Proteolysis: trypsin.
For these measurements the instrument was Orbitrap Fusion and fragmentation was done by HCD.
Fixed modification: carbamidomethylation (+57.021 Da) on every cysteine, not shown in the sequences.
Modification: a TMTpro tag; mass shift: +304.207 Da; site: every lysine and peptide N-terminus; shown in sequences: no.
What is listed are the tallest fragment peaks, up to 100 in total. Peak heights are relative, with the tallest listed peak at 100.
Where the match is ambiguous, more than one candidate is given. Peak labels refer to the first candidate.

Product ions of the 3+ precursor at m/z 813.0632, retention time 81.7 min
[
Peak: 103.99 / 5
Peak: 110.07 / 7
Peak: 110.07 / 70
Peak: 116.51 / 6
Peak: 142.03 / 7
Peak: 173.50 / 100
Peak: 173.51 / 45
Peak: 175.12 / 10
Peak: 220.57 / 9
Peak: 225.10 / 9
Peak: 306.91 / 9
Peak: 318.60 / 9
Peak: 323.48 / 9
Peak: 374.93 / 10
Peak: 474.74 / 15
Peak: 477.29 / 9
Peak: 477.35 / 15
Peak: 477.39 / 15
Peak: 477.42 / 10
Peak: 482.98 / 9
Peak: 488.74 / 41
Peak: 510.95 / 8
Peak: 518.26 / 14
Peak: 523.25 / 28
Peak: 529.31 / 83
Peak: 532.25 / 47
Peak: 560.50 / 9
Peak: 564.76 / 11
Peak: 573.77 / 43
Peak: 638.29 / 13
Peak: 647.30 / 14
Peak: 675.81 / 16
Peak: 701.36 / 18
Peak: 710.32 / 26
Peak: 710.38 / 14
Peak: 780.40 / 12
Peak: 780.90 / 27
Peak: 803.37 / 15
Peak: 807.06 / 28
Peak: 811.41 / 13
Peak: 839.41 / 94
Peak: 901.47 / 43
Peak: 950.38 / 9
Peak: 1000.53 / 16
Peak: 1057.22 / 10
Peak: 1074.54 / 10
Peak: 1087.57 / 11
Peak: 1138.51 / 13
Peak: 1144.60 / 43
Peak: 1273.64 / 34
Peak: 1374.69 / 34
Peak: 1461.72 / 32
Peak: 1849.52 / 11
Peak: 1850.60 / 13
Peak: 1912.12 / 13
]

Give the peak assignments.
* 175.12 = y1
* 529.31 = y5
* 701.36 = y7
* 901.47 = y9
* 1000.53 = y10
* 1087.57 = y11
* 1144.60 = y12
* 1273.64 = y13
* 1374.69 = y14
* 1461.72 = y15
* 839.41 = b6
* 488.74 = b7^2+
* 532.25 = b8^2+
* 647.30 = b10^2+
* 675.81 = b11^2+
* 523.25 = b8-H2O^2+
* 573.77 = b9-H2O^2+
* 638.29 = b10-H2O^2+
* 710.32 = b12-H2O^2+
* 803.37 = b14-H2O^2+
* 811.41 = a6
* 807.06 = prec-H2O^3+
* 225.10 = int HS
* 110.07 = imm H

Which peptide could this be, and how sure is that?
SSSGSEHSTEGSVSLGDGPLSR
How sure: 99%